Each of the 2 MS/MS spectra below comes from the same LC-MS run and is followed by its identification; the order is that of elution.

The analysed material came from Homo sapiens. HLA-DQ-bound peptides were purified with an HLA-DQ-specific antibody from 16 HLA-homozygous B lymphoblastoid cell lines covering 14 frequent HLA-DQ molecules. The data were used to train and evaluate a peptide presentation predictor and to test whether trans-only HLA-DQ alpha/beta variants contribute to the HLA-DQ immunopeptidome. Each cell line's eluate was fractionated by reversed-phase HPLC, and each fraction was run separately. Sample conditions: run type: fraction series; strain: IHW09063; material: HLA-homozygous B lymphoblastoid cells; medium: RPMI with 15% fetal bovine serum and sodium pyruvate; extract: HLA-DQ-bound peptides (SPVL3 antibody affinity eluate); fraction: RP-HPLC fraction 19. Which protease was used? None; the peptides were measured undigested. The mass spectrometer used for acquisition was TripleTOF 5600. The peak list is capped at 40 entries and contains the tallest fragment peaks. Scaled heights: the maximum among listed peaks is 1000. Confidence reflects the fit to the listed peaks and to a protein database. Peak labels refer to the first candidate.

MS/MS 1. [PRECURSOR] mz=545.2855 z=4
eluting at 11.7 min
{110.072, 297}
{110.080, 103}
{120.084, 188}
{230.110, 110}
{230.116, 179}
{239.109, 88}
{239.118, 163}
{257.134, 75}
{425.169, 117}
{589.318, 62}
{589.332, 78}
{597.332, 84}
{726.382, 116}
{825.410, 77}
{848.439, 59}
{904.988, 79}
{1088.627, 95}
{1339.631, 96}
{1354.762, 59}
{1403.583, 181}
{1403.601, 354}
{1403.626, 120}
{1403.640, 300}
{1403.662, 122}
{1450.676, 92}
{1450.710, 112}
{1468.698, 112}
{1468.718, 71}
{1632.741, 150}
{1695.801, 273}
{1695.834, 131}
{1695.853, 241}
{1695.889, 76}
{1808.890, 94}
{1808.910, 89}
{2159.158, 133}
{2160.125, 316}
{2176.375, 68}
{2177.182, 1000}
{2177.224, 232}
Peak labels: [(110.072, "imm. H"), (120.084, "a1"), (230.116, "int ASA"), (239.118, "y2-H2O"), (1695.834, "b15"), (1450.710, "b13-H2O"), (1468.698, "b13"), (1808.910, "b16"), (597.332, "y5"), (904.988, "b16(2+)"), (257.134, "y2"), (848.439, "b15(2+)")]
Sequences that fit:
  FPRHTNASARDNTINLIHT [0.90]
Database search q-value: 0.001
Order not shown by the fragments: F1-T13, H18-T19

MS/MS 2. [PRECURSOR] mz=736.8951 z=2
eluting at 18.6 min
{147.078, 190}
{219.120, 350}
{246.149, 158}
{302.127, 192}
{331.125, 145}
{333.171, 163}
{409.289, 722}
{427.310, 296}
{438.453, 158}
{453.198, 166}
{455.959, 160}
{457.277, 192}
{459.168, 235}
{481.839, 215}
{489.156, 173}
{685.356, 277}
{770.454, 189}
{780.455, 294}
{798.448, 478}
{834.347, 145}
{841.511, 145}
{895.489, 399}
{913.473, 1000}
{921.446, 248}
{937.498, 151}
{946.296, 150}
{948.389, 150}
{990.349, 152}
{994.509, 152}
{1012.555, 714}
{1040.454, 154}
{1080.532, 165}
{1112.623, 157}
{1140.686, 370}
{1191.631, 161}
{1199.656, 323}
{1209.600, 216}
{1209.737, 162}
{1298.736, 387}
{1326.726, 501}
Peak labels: [(913.473, "b9"), (1012.555, "b10"), (1326.726, "b13"), (798.448, "b8"), (895.489, "b9-H2O"), (780.455, "b8-H2O"), (685.356, "b7"), (1209.600, "b12-H2O"), (147.078, "y1"), (770.454, "a8"), (333.171, "y3"), (246.149, "y2"), (994.509, "b10-H2O")]
Sequences that fit:
  EAASRGILDVQSVQ [0.99]
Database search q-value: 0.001
Order not shown by the fragments: E1-I7